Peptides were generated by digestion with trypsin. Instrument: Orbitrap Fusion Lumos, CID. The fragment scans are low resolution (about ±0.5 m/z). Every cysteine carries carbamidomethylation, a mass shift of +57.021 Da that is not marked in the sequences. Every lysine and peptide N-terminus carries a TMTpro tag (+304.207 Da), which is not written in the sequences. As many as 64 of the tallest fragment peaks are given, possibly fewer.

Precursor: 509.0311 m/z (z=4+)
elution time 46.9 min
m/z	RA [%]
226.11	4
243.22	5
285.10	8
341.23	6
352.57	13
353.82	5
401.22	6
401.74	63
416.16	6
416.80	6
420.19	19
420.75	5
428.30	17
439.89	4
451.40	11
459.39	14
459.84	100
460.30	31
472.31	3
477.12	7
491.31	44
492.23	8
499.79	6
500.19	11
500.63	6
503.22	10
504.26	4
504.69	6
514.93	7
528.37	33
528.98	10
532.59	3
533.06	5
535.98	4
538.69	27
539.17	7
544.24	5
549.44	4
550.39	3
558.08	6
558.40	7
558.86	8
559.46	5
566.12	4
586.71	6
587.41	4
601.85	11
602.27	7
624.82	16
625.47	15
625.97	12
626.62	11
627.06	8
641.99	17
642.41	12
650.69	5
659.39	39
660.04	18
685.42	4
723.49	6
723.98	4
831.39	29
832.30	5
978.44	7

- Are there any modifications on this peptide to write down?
  None to report.

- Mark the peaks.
  459.84	y5 2+
401.74	y7 3+
491.31	b2
659.39	y8 2+
528.37	y6 2+
831.39	b5
538.69	y11 3+
420.19	b1
352.57	y6 3+
601.85	y7 2+
451.40	y1
492.23	b2 iso1
978.44	b6
558.40	b7 2+
723.49	y9 2+
832.30	b5 iso1

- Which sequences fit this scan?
  DAPQDFHPDRVK, probability 99%

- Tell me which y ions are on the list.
  y1, y5, y6, y7, y8, y9 and y11.

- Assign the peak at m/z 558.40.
  Peak at m/z 558.40, assigned b7 2+: the first 7 residues (DAPQDFH), charge 2+.

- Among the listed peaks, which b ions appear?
  b1, b2, b5, b6 and b7.

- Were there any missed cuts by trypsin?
  missed=1; after R10.